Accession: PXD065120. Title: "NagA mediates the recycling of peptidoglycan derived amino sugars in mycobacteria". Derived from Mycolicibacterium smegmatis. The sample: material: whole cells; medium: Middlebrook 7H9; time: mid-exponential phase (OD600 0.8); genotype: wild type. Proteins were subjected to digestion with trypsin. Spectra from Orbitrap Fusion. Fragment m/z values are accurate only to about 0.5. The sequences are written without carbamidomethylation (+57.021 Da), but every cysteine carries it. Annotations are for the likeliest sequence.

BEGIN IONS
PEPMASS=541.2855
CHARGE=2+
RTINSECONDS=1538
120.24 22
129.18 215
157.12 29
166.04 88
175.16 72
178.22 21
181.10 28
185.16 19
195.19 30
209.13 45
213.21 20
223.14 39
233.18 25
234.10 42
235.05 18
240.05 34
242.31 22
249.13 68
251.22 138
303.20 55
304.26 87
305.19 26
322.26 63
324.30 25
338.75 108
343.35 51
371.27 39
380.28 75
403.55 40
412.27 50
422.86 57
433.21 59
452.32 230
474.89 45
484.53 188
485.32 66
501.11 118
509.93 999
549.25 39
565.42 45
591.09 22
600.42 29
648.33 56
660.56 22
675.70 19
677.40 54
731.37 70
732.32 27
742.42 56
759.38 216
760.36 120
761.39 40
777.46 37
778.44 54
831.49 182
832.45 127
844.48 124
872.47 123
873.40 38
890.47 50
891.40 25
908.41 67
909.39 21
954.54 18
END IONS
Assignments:
m/z 157.12: y1-H2O
m/z 175.16: y1
m/z 223.14: a2
m/z 233.18: b2-H2O
m/z 251.22: b2
m/z 304.26: y2 or b3-H2O
m/z 322.26: b3
m/z 324.30: y5^2+
m/z 433.21: y3
m/z 742.42: y6-H2O
m/z 778.44: b7
m/z 831.49: y7
Top candidate: IHALVDEER, probability 99%
Mods: none | Monoisotopic mass: 1080.5564 Da | Error: +0.1 ppm | Explained intensity: 16% | Bonds covered: 6 of 8 | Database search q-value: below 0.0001 | Protein: Cob(II)yrinic acid a,c-diamide reductase (bluB, I7GFC4) | Protein positions: 71-79 | Protein's organism: Mycolicibacterium smegmatis | Precursor neutral mass: 1080.556 Da | Residues whose order the peaks leave open: I1-H2, V5-D6